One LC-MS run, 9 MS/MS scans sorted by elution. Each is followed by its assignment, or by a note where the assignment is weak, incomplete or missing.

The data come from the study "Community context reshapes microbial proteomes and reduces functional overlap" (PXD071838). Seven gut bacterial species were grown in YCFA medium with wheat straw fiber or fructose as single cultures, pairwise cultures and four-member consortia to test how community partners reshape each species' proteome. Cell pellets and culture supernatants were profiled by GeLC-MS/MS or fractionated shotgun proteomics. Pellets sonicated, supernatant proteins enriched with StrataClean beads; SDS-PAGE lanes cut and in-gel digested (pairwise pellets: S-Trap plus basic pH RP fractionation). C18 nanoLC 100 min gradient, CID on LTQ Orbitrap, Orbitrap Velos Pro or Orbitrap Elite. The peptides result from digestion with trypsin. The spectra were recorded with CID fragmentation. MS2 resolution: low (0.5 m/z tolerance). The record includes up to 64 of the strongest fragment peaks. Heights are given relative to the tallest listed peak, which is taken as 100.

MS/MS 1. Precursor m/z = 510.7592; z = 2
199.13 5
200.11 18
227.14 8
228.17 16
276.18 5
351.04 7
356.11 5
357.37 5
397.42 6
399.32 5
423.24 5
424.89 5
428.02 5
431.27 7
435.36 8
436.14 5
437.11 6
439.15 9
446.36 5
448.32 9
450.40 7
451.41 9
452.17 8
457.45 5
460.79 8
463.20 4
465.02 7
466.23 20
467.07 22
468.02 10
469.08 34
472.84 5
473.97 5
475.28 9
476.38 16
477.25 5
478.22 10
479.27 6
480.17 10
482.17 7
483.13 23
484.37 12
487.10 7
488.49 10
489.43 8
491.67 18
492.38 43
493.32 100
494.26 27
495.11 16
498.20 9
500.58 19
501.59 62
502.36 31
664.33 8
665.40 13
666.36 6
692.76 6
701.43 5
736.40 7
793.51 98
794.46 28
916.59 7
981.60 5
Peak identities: 665.40 is y5, 736.40 is y6, 793.51 is y7, 397.42 is y7^2+, 228.17 is b2, 356.11 is b4, 200.11 is a2, 501.59 is prec-18^2+, 666.36 is y5 iso1, 794.46 is y7 iso1
Proposed peptide: NLGANEQFK (confidence 40%)

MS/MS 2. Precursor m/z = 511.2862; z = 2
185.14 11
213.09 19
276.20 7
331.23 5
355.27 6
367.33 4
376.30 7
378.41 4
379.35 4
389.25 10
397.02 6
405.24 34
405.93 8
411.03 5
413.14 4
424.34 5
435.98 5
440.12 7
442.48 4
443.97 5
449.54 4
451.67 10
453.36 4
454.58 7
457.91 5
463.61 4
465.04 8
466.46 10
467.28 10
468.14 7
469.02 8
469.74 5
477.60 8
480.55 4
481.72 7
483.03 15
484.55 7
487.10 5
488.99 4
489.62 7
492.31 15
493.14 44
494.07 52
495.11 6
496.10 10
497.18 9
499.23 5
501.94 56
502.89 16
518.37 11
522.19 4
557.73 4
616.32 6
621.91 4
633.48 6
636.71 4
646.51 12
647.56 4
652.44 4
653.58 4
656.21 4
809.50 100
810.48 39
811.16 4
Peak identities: 276.20 is y2, 389.25 is y3, 518.37 is y4, 646.51 is y5, 809.50 is y6, 405.24 is y6^2+, 213.09 is b2, 376.30 is b3, 633.48 is b5, 616.32 is b5-17, 185.14 is a2, 501.94 is prec-18^2+, 647.56 is y5 iso1, 810.48 is y6 iso1
Proposed peptide: IVYQELTR (confidence 90%)
Bonds covered: 5 of 7

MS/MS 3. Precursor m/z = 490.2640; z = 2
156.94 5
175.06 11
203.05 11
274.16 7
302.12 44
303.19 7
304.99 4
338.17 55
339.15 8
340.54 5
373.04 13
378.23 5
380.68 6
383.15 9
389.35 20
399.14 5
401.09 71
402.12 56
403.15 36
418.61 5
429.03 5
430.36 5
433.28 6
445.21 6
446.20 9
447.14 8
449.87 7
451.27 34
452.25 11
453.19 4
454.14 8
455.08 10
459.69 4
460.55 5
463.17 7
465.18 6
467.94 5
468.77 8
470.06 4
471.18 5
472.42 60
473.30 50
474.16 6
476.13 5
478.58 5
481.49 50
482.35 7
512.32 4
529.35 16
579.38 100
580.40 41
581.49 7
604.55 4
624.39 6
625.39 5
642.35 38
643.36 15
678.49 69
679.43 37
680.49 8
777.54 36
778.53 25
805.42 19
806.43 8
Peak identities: 338.17 is y2, 451.27 is y3, 678.49 is y5, 777.54 is y6, 389.35 is y6^2+, 203.05 is b2, 302.12 is b3, 529.35 is b5, 642.35 is b6, 805.42 is b7, 433.28 is y3-18, 512.32 is b5-17, 624.39 is b6-18, 274.16 is a3, 175.06 is a2 or y1, 481.49 is prec-18^2+, 452.25 is y3 iso1, 643.36 is b6 iso1, 679.43 is y5 iso1, 806.43 is b7 iso1
Proposed peptide: SDVLNLYR (confidence 80%)

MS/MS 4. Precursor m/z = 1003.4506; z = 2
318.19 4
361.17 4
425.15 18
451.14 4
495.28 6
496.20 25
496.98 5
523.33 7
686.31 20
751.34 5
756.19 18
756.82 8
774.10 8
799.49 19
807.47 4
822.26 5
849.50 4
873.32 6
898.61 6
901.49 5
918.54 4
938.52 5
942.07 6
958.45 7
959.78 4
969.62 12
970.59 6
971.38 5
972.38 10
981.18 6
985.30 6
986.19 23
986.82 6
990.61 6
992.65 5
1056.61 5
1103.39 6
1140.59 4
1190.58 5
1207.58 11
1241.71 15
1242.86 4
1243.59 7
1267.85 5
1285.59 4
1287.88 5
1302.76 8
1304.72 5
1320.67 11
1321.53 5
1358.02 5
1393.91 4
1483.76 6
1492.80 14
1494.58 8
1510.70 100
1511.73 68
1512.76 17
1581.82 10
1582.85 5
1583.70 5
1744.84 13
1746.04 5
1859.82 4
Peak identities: 523.33 is y5, 686.31 is y6, 799.49 is y7, 898.61 is y8, 969.62 is y9, 1241.71 is y12, 1510.70 is y15, 756.19 is y15^2+, 1581.82 is y16, 1744.84 is y17, 425.15 is b3, 496.20 is b4, 822.26 is b8, 1207.58 is b12, 1320.67 is b13, 1483.76 is b14, 1859.82 is b18, 1492.80 is y15-18, 918.54 is b9-18, 1190.58 is b12-17, 1302.76 is b13-18, 970.59 is y9 iso1, 1242.86 is y12 iso1, 1321.53 is b13 iso1, 1511.73 is y15 iso1, 1582.85 is y16 iso1, 1746.04 is y17 iso1
Proposed peptide: NM[Oxidation]YAPGDGNTAVLYFDGGK (confidence 99%)
Bonds covered: 11 of 18

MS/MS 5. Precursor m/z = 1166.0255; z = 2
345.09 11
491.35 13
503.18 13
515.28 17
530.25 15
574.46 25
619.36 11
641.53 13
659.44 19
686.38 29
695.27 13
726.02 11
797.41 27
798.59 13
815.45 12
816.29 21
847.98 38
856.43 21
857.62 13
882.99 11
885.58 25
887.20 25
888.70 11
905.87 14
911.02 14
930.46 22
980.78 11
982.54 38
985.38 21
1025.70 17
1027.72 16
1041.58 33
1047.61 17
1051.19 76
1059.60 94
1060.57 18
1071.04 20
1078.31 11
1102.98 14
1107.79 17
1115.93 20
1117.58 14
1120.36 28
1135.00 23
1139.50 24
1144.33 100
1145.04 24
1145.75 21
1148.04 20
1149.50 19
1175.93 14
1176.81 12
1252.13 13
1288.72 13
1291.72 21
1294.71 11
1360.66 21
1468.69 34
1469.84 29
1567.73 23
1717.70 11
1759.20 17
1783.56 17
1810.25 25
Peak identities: 686.38 is y5, 815.45 is y6, 930.46 is y7, 1059.60 is y8, 1468.69 is y11, 856.43 is y13^2+, 1051.19 is y16^2+, 491.35 is b4, 797.41 is y6-18, 1041.58 is y8-18, 1139.50 is b9-18, 798.59 is y6-18 iso1, 1060.57 is y8 iso1, 1469.84 is y11 iso1
Proposed peptide: TEFIEQDYMDEDEIRIER (confidence 99%)
Bonds covered: 8 of 17

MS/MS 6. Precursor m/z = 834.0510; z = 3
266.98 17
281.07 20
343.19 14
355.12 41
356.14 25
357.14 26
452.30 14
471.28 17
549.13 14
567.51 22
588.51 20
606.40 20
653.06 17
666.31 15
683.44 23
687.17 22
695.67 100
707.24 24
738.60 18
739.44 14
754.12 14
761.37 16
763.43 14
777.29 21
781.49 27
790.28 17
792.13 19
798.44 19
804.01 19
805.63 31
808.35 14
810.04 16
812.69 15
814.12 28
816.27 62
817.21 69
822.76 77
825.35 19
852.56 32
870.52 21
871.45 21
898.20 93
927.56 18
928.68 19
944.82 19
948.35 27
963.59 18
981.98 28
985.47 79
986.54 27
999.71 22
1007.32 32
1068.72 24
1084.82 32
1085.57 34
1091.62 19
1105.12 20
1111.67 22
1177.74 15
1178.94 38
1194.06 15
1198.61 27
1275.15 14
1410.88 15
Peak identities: 549.13 is y5, 606.40 is y6, 707.24 is y7, 870.52 is y8, 1111.67 is y10, 695.67 is b11^2+, 816.27 is b13^2+, 948.35 is b15^2+, 1177.74 is b20^2+, 1068.72 is b18-18^2+
Proposed peptide: MQYQGLTM[Oxidation]EQYLQYTGTTAEK (confidence 40%); M[Oxidation]QYQGLTMEQYLQYTGTTAEK (confidence 25%)
Too few site-determining ions to place the modification firmly.

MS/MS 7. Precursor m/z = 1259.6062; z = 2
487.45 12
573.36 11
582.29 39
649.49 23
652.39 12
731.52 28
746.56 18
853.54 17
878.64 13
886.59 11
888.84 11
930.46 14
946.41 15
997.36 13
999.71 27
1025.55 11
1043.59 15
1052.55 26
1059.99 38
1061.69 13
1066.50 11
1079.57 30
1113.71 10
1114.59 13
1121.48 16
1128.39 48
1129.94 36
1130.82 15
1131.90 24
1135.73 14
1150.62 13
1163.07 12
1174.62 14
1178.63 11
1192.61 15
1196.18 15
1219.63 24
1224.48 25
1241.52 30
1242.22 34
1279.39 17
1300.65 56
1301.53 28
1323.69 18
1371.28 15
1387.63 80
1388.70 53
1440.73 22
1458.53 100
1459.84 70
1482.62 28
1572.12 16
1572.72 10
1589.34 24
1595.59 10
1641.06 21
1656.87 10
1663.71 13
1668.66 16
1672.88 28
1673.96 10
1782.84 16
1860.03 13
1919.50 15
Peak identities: 649.49 is y5, 878.64 is y7, 1128.39 is y9, 1300.65 is y11, 1387.63 is y12, 1458.53 is y13, 1672.88 is y15, 1059.99 is y19^2+, 1224.48 is y22^2+, 1641.06 is b16, 746.56 is y6-18, 1440.73 is y13-18, 930.46 is b9-17, 1043.59 is b10-17, 1113.71 is b11-18, 1114.59 is b11-17, 1459.84 is b15-18, 1301.53 is y11 iso1, 1388.70 is y12 iso1, 1673.96 is y15 iso1
Proposed peptide: ALQSIGFETIASGDSYNDLEM[Oxidation]IK (confidence 90%)
Bonds covered: 9 of 22

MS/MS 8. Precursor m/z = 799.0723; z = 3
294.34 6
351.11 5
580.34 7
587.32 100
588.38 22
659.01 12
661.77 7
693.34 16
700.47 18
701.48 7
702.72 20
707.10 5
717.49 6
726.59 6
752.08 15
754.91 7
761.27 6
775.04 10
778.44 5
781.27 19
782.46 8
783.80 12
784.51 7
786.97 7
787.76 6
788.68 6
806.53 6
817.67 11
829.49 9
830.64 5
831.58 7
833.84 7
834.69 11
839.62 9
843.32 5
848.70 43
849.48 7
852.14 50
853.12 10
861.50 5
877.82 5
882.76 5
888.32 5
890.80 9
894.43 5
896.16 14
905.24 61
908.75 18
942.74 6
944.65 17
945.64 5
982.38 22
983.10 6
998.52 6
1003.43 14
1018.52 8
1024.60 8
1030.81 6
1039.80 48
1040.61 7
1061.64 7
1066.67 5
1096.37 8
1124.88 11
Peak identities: 587.32 is y5, 700.47 is y6, 829.49 is y7, 659.01 is y11^2+, 702.72 is y12^2+, 752.08 is y13^2+, 852.14 is y15^2+, 908.75 is y16^2+, 982.38 is y17^2+, 1039.80 is y18^2+, 1096.37 is y19^2+, 1124.88 is y20^2+, 580.34 is b5, 693.34 is b6, 806.53 is b7, 726.59 is b13^2+, 783.80 is b14^2+, 848.70 is b15^2+, 905.24 is b16^2+, 775.04 is b14-18^2+, 839.62 is b15-18^2+, 896.16 is b16-18^2+, 944.65 is y8 or b17-18^2+, 588.38 is y5 iso1, 701.48 is y6 iso1, 830.64 is y7 iso1
Proposed peptide: FGIDFILSVSKDEDELPESVR (confidence 99%)
Bonds covered: 14 of 20

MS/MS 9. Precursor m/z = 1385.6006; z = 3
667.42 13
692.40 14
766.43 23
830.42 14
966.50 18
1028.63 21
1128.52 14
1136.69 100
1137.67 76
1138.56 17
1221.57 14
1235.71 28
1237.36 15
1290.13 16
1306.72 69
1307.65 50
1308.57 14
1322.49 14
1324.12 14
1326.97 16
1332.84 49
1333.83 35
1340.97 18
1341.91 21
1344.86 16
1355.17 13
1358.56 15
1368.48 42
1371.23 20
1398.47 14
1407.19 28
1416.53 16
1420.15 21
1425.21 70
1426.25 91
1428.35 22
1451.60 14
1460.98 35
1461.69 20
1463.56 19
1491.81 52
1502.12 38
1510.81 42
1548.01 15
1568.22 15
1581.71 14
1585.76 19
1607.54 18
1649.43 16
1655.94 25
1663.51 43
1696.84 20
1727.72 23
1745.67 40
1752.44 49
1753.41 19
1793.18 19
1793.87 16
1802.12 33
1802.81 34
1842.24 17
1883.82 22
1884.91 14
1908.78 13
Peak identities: 1235.71 is y11, 1306.72 is y12, 1548.01 is y14, 1028.63 is y18^2+, 1332.84 is y23^2+, 1663.51 is y29^2+, 667.42 is b5, 830.42 is b6, 1491.81 is b12, 1883.82 is b15, 1368.48 is b22^2+, 1425.21 is b23^2+, 1460.98 is b24^2+, 1752.44 is b29^2+, 1802.12 is b30^2+, 1136.69 is y10 or y20^2+, 1307.65 is y12 iso1, 1884.91 is b15 iso1
Proposed peptide: DM[Oxidation]QYLYNDGDLFNFMDTESYEQIAVNQEIVGDSM[Oxidation]K (confidence 90%)
Bonds covered: 11 of 34